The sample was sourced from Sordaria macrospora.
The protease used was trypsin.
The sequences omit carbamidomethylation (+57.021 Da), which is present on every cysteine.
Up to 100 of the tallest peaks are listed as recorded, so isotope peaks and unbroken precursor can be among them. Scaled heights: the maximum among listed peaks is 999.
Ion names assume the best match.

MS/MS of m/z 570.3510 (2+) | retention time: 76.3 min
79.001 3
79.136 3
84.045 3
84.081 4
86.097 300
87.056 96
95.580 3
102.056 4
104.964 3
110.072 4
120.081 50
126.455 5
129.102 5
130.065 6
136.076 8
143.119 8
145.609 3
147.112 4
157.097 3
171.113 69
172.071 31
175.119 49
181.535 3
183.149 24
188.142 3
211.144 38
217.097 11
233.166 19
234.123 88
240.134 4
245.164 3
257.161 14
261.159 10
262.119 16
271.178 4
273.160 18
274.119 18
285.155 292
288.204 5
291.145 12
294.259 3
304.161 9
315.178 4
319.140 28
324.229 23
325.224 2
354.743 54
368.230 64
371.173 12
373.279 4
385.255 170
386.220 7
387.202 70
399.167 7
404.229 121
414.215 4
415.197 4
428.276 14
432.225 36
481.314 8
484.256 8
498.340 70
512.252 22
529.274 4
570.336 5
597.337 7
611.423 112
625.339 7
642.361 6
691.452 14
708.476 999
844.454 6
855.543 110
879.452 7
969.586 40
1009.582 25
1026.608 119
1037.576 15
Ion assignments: 86.097 (L/I immonium); 87.056 (N immonium); 120.081 (F immonium); 143.119 (a2); 171.113 (b2); 172.071 (int(GN)); 175.119 (y1); 183.149 (int(PL-CO)); 211.144 (int(PL)); 234.123 (int(NF-CO)); 257.161 (a3); 262.119 (int(NF)); 271.178 (y2-NH3); 285.155 (b3); 288.204 (y2); 319.140 (int(GNF)); 324.229 (int(PLL)); 354.743 (y6²⁺); 368.230 (y3-NH3); 385.255 (y3); 404.229 (a4); 414.215 (b4-H2O); 415.197 (b4-NH3); 428.276 (y7²⁺); 432.225 (b4); 481.314 (y4-NH3); 498.340 (y4); 512.252 (b5-NH3); 529.274 (b5); 611.423 (y5); 625.339 (b6-NH3); 642.361 (b6); 691.452 (y6-NH3); 708.476 (y6); 855.543 (y7); 969.586 (y8); 1009.582 (y9-NH3); 1026.608 (y9)
Putative peptide: IGNFPLLPLR (secure, 99%)
Molecular formula: C55H90N14O12 | Calculated mass: 1138.6863 Da | Explained intensity: 91% | Measured neutral mass: 1138.687 Da | Peptide ends: one end was not made by the enzyme